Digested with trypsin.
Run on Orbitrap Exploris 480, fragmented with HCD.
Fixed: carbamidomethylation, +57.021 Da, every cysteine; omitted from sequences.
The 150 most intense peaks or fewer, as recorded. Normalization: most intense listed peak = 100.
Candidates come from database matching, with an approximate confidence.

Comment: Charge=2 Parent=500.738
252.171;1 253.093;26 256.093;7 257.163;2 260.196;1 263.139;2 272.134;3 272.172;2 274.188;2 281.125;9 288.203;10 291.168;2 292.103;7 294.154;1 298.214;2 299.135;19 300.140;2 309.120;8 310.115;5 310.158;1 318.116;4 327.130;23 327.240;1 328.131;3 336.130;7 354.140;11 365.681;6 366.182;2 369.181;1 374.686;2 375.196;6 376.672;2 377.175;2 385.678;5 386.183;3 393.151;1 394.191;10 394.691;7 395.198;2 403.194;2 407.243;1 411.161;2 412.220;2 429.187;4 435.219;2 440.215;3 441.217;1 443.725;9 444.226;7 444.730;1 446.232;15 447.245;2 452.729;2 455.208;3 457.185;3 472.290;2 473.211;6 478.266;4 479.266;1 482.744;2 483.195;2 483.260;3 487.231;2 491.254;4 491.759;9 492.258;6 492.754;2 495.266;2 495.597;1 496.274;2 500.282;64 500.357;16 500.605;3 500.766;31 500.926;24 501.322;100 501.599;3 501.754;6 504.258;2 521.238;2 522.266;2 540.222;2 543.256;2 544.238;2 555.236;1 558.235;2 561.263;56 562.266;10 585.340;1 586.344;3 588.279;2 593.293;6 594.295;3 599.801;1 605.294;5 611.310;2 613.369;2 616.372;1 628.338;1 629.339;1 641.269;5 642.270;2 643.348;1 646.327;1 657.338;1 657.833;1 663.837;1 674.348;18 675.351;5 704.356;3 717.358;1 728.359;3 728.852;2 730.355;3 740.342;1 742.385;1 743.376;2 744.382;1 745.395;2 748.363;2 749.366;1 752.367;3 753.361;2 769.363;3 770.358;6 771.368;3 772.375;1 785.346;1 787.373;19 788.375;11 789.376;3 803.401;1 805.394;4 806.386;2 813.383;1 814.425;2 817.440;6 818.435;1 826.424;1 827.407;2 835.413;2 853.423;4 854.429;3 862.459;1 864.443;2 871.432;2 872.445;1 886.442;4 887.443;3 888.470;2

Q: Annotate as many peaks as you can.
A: 375.196 y(3) | 446.232 y(4) | 561.263 y(5) | 674.348 y(6) | 745.395 y(7) | 256.093 b(3) | 327.130 b(4) | 440.215 b(5) | 555.236 b(6) | 543.256 y(5)-H2O | 544.238 y(5)-NH3 | 272.134 y(5)-H2O++ | 728.359 y(7)-NH3 | 871.432 y(9)-H2O | 309.120 b(4)-H2O | 299.135 a(4) | 412.220 a(5) | 300.140 a(4) 13C | 328.131 b(4) 13C | 441.217 b(5) 13C | 562.266 y(5) 13C | 675.351 y(6) 13C

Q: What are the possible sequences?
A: (-17.03)-QGSALDAEAR - confident, 99%

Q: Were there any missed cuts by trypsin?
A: No missed sites.